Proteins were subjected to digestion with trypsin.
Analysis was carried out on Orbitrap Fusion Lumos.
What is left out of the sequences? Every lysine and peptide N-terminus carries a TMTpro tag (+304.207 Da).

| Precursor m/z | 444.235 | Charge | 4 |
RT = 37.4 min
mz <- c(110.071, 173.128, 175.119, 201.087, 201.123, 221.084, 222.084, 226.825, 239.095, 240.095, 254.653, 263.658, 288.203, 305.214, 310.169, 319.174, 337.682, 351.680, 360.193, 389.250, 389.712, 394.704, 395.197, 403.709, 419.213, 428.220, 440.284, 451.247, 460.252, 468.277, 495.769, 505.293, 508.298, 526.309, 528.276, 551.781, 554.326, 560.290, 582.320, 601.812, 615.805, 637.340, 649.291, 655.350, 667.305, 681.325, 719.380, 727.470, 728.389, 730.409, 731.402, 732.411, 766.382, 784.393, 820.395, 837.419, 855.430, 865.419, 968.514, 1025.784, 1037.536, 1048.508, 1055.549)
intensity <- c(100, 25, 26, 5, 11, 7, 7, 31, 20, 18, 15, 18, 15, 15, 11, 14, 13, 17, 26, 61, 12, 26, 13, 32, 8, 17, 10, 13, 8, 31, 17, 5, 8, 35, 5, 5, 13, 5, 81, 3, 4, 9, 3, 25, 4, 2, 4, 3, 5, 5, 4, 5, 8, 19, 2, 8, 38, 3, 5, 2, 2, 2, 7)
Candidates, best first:
1. YNHSLAEEHTLR	confident, 99%
Modified residues: only the fixed ones; Chemical formula: C71[13C]7H121N21[15N]2O24; Calculated monoisotopic mass: 1772.9130 Da; Share of listed intensity explained: 83%
Ion assignments: 110.071 immonium H | 173.128 int SL-CO | 175.119 y1+ | 201.087 int AE | 201.123 int SL | 254.653 y4-H2O++ | 263.658 y4++ | 288.203 y2+ | 305.214 whole tag | 319.174 y5-H2O++ | 351.680 b3-NH3++ | 360.193 b3++ | 389.250 y3+ | 394.704 b4-H2O++ | 395.197 b4-NH3++ | 403.709 b4++ | 419.213 y7-H2O++ | 428.220 y7++ | 440.284 a1+ | 451.247 b5-H2O++ | 460.252 b5++ | 468.277 b1+ | 495.769 b6++ | 508.298 y4-H2O+ | 526.309 y4+ | 528.276 y9++ | 551.781 b7-NH3++ | 554.326 a2+ | 560.290 b7++ | 582.320 b2+ | 615.805 b8-H2O++ | 637.340 y5-H2O+ | 655.350 y5+ | 719.380 b3+ | 766.382 y6-H2O+ | 784.393 y6+ | 837.419 y7-H2O+ | 855.430 y7+ | 968.514 y8+ | 1037.536 y9-H2O+ | 1055.549 y9+